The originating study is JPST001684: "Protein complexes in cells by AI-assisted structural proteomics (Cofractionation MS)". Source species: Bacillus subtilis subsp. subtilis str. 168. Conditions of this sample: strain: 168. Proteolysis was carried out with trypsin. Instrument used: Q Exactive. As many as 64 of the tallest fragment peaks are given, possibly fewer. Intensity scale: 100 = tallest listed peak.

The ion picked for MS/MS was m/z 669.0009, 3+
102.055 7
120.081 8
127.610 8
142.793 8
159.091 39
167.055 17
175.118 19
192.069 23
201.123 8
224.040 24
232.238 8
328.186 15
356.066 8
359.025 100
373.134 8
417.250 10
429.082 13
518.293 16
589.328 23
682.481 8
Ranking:
  LSTVTEQDVQEWATIER [strong]
Modifications: none | Calculated monoisotopic mass: 2003.9800 Da | Precursor mass error: +0.4 ppm | Explained intensity: 35% | Backbone bonds with an ion: 5 of 16 | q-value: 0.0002 | Protein's organism: Bacillus subtilis | Order not shown by the fragments: L1-S2, T3-W12, I15-E16
Peak labels:
159.091: imm(W)
589.328: y5
175.118: y1
518.293: y4
417.250: y3
201.123: b2
373.134: int EQD
102.055: imm(E)